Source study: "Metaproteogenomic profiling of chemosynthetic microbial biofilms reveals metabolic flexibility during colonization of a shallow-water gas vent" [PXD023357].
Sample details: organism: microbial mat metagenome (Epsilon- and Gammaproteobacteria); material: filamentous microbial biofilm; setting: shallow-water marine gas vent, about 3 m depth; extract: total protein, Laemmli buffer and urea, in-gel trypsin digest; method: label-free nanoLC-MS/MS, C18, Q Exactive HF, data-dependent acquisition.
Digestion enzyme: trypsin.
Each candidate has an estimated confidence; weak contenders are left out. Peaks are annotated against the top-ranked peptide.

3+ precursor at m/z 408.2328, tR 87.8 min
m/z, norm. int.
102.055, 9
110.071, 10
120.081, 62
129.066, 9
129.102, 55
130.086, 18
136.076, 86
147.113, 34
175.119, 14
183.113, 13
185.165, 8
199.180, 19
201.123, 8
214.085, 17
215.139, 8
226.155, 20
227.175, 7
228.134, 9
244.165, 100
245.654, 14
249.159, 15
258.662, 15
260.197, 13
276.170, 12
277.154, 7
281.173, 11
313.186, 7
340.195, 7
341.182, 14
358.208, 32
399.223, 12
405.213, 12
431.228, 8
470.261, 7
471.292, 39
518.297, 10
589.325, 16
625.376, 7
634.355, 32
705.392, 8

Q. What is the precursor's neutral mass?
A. Result 1221.677 Da; calc: (m/z − 1.00728) × 3.

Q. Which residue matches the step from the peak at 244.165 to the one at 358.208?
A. The separation is 114.043, consistent with asparagine (N) at residue mass 114.043.

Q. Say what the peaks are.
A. y1 +K (147.113), y2 +P (244.165), y3 +N (358.208), y4 +L (471.292), y5 +Y (634.355), y6 +A (705.392), b2 +FK (276.170), b3 +E (405.213), b4 +L (518.297), y1-H2O (129.102), y1-NH3 (130.086), y2-H2O (226.155), y3-H2O (340.195), y3-NH3 (341.182), internal LN (228.134), internal YL-CO (249.159), internal YL (277.154), immonium E (102.055), immonium F (120.081), immonium Y (136.076)

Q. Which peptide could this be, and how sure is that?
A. FKELAYLNPK
Estimated confidence: near certain, 99%